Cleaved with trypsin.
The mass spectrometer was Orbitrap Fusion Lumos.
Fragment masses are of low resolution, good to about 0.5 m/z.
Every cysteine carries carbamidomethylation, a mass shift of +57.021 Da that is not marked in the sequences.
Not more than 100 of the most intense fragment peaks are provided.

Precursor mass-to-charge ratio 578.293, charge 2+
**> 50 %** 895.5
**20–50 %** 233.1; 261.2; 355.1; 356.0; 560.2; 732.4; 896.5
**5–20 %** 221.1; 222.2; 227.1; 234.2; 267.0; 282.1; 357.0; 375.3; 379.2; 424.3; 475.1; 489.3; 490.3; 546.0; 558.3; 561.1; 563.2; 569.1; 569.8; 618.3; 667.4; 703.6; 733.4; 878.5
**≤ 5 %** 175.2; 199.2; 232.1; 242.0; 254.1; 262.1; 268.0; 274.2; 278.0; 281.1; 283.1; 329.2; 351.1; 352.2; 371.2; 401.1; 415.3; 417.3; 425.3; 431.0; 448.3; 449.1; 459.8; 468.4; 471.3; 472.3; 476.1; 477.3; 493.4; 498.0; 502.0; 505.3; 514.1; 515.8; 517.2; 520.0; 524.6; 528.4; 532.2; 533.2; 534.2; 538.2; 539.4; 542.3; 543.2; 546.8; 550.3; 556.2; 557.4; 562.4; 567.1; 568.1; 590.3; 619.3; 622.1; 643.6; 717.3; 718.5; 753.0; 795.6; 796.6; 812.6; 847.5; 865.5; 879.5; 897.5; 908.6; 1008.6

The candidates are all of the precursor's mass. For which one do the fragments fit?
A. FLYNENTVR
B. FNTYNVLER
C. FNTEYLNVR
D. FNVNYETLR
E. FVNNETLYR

The peptide is FLYNENTVR (A). Matches (b and y ions) = 14 for A, 6 for B, 5 for C, 6 for D and 5 for E.

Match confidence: secure, 99%
Marked peaks:
mz,ion
175.2,y1
233.1,a2
261.2,b2
274.2,y2
375.3,y3
424.3,b3
425.3,b3 isotope
471.3,y4-H2O
489.3,y4
490.3,y4 isotope
538.2,b4
569.1,precursor-H2O++
618.3,y5
619.3,y5 isotope
667.4,b5
732.4,y6
733.4,y6 isotope
878.5,y7-NH3
879.5,y7-NH3 isotope
895.5,y7
896.5,y7 isotope
1008.6,y8